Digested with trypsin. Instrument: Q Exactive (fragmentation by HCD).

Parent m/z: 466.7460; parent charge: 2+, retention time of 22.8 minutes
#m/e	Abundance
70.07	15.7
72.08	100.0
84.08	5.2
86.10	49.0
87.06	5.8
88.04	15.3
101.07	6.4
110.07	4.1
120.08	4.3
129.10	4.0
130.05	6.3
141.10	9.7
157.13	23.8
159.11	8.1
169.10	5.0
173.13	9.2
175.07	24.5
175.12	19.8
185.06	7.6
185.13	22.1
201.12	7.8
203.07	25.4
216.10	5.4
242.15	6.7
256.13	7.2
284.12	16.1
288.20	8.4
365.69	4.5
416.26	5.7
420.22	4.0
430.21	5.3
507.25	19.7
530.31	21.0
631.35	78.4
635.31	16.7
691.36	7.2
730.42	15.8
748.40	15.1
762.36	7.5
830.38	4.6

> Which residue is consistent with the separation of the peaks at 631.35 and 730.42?
That is a gap of 99.07, so it matches valine (V) (residue mass 99.07).

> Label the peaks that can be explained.
* 72.08 = imm(V)
* 86.10 = imm(L/I)
* 87.06 = imm(N)
* 88.04 = a1
* 101.07 = imm(Q)
* 173.13 = internal VT-CO
* 175.07 = a2
* 175.12 = y1
* 185.06 = b2-H2O
* 201.12 = internal VT
* 203.07 = b2
* 216.10 = internal TN
* 242.15 = internal QI
* 284.12 = b3-H2O
* 288.20 = y2
* 416.26 = y3
* 530.31 = y4
* 631.35 = y5
* 730.42 = y6

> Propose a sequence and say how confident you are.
{"DSVTNQIR": "99%"}

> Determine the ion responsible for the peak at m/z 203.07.
The ion b2 accounts for m/z 203.07: the first 2 residues (DS), charge 1+.

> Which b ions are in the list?
b2.

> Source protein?
Receptor-type tyrosine-protein phosphatase zeta (Ptprz1, B9EKR1), residues 448 to 455.